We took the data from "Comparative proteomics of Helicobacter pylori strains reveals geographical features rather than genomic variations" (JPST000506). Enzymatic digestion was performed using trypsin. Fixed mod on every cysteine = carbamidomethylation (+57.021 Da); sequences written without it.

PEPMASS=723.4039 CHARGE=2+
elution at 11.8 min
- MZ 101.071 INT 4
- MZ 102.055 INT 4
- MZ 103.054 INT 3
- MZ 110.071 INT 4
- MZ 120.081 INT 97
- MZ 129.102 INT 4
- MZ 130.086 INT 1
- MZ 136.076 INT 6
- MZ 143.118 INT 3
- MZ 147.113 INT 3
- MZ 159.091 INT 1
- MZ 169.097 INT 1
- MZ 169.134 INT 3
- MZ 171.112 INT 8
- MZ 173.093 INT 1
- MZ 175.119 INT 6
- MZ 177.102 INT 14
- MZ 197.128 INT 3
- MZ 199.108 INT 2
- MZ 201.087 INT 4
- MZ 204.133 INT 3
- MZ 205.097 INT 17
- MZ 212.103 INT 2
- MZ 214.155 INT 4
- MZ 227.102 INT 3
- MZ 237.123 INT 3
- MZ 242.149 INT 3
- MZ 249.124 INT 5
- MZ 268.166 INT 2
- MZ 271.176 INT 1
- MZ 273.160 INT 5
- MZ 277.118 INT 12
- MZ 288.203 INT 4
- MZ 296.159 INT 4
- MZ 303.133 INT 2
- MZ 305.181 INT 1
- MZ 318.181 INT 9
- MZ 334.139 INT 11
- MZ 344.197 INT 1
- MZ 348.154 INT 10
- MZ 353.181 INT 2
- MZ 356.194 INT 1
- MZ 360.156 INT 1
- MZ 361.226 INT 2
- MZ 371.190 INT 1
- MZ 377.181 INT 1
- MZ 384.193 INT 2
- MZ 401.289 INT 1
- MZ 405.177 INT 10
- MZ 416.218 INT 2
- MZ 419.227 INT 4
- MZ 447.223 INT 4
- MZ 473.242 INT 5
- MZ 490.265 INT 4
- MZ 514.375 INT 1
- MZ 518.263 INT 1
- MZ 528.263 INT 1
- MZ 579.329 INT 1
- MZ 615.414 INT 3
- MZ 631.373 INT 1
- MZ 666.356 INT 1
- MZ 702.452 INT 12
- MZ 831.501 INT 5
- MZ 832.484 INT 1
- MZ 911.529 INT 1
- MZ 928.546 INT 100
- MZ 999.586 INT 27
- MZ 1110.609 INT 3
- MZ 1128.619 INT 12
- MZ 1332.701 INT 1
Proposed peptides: {"LGFEAPESTLILR": "very strong, 99%"}
Modified residues: none
Theoretical neutral mass: 1444.7926 Da
Precursor mass error: +0.5 ppm
Share of listed intensity explained: 83%
Protein match: Translational regulator CsrA (csrA, O25983)
Protein positions: 32-44
Organism: Helicobacter pylori
Precursor neutral mass: 1444.793 Da
Residues the ladder does not order: none
Peak assignments:
102.055	immonium E
120.081	immonium F
143.118	a2
169.097	int AP
171.112	b2
173.093	int EA-CO
175.119	y1
177.102	int GF-CO
199.108	int PE-CO
201.087	int EA
205.097	int GF
227.102	int PE
249.124	int FE-CO
271.176	y2-NH3
277.118	int FE
288.203	y2
318.181	b3
334.139	int GFE
348.154	int FEA
401.289	y3
405.177	int GFEA
419.227	a4
447.223	b4
490.265	a5
514.375	y4
518.263	b5
528.263	int PESTL
615.414	y5
702.452	y6
831.501	y7
911.529	y8-NH3
928.546	y8
999.586	y9
1110.609	y10-H2O
1128.619	y10
1332.701	y12